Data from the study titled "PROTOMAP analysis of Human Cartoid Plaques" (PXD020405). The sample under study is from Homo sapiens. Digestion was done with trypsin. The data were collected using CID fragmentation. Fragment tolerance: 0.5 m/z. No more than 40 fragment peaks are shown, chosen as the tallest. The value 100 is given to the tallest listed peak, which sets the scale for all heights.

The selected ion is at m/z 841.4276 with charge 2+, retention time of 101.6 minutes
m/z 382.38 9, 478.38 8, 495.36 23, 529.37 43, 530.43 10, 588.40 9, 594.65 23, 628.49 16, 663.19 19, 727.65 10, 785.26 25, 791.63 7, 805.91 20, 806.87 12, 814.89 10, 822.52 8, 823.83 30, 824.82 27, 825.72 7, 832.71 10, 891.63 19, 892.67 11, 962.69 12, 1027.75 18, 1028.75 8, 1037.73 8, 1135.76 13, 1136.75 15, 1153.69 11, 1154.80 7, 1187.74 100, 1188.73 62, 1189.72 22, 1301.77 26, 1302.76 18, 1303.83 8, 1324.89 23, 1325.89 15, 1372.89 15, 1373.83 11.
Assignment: LPVANPQAC(+71.04)ENWLR
Estimated confidence: 70%
Peak labels: b5-NH3 = 478.38 | b5 = 495.36 | y4 = 588.40 | y9++ = 594.65 | y12-H2O++ = 727.65 | y13++ = 785.26 | b8 = 791.63 | prec-H2O++ = 832.71 | y6 = 891.63 | y6 isotope = 892.67 | y7 = 962.69 | y9 = 1187.74 | y9 isotope = 1188.73 | y10 = 1301.77 | y10 isotope = 1302.76 | y11 = 1372.89 | y11 isotope = 1373.83